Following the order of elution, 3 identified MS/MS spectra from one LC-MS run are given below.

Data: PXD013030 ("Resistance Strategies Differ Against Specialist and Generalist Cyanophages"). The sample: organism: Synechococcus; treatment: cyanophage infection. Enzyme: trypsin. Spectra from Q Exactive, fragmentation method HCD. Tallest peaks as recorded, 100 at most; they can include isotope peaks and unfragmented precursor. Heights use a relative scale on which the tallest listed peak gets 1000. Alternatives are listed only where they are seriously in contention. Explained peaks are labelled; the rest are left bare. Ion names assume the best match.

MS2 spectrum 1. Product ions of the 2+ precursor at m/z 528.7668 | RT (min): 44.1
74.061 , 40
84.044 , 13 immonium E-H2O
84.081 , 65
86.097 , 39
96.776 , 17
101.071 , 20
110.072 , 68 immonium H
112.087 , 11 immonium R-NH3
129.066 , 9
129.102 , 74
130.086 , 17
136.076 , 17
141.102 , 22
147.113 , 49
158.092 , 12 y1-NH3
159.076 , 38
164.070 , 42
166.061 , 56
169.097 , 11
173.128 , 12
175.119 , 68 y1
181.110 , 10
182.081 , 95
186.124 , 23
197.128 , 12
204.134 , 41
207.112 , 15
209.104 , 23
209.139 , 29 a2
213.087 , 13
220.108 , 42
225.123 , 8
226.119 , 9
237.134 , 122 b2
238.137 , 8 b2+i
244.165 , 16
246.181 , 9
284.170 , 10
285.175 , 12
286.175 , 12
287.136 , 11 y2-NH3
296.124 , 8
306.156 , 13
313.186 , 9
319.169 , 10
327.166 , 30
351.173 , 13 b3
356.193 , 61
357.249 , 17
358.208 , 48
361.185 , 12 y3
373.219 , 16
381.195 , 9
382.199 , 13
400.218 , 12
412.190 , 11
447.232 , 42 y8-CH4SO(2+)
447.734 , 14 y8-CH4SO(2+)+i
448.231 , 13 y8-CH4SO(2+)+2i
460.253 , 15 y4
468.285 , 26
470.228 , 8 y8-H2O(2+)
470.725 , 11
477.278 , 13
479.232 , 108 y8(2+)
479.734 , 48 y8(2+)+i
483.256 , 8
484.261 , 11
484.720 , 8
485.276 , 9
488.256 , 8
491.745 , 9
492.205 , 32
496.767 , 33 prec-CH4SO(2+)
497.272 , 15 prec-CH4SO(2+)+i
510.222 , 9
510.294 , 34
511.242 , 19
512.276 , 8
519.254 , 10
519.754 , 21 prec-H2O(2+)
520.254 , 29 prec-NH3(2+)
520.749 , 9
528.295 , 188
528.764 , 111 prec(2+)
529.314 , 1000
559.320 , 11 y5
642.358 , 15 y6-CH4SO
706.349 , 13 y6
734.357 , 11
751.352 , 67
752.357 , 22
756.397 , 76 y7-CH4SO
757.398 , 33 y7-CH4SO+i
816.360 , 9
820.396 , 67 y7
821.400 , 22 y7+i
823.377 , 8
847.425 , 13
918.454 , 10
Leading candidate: VHNM[Oxidation]VVGER - 0.99
Modifications: oxidation on M4
Chemical formula: C43H73N15O14S
Theoretical neutral mass: 1055.5182 Da
Precursor neutral mass: 1055.519 Da

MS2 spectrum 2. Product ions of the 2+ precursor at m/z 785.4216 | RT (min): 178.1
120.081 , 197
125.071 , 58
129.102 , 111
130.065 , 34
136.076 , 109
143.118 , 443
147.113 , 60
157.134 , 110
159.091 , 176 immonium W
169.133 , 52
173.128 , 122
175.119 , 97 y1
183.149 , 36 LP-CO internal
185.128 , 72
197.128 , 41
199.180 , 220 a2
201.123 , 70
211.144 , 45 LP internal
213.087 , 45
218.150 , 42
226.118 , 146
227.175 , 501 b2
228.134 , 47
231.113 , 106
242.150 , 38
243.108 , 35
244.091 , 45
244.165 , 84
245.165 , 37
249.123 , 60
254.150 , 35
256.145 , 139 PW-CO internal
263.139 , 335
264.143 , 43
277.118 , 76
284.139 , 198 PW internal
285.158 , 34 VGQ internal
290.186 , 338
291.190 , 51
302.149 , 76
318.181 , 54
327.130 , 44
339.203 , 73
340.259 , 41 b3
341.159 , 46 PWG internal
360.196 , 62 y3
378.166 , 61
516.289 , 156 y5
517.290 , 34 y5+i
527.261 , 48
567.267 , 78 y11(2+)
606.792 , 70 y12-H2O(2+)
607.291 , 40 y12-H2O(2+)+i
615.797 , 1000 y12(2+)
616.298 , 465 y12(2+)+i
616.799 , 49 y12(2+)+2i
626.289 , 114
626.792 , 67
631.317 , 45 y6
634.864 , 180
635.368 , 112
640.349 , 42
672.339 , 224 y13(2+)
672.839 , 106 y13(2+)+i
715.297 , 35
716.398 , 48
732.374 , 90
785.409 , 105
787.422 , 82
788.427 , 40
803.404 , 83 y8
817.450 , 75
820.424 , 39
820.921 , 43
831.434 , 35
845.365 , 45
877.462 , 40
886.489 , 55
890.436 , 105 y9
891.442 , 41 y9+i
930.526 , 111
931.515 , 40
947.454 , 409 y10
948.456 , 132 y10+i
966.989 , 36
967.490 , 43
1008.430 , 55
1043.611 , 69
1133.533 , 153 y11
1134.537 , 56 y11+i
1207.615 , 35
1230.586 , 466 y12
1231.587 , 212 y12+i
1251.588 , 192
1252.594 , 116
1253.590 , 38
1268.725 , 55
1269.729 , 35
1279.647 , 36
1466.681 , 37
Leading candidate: LLLPWGSATDGVGQR - 0.99
Modifications: none
Chemical formula: C70H112N20O21
Theoretical neutral mass: 1568.8311 Da
Precursor neutral mass: 1568.829 Da

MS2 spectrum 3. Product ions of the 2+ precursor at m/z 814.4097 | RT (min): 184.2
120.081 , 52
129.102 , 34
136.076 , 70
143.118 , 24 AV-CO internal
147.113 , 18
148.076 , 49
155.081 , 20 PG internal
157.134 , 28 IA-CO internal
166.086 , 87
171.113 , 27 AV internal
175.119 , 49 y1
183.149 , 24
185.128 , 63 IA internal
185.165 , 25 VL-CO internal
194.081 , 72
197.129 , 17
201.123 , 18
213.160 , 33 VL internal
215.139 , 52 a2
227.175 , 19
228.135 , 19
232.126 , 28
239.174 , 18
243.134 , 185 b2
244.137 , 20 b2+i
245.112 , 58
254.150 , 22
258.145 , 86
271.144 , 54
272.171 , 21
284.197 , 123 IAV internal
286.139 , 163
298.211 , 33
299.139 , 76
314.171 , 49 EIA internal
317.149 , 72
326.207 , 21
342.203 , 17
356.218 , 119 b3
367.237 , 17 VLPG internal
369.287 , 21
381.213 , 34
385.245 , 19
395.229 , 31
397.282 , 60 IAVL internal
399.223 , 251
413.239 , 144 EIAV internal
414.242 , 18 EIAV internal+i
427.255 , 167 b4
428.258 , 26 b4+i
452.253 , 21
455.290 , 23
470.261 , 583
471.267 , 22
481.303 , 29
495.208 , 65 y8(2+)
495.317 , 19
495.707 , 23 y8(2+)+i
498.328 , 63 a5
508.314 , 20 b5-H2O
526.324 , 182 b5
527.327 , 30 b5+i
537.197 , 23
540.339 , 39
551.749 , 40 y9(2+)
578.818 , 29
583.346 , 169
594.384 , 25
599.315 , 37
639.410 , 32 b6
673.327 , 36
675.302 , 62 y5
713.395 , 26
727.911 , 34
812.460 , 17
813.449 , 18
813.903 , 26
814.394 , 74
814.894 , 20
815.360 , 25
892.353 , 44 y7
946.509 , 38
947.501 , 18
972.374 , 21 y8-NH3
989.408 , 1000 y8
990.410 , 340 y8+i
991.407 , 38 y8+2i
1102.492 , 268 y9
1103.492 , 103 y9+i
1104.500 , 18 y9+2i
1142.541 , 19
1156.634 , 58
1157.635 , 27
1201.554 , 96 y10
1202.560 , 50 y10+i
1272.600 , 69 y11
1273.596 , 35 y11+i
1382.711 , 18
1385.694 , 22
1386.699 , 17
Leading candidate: LEIAVLPGC[Carbamidomethyl]PWC[Carbamidomethyl]GR - 0.99
Modifications: carbamidomethylation on C9 and carbamidomethylation on C12
Chemical formula: C72H114N20O19S2
Theoretical neutral mass: 1626.8011 Da
Precursor neutral mass: 1626.805 Da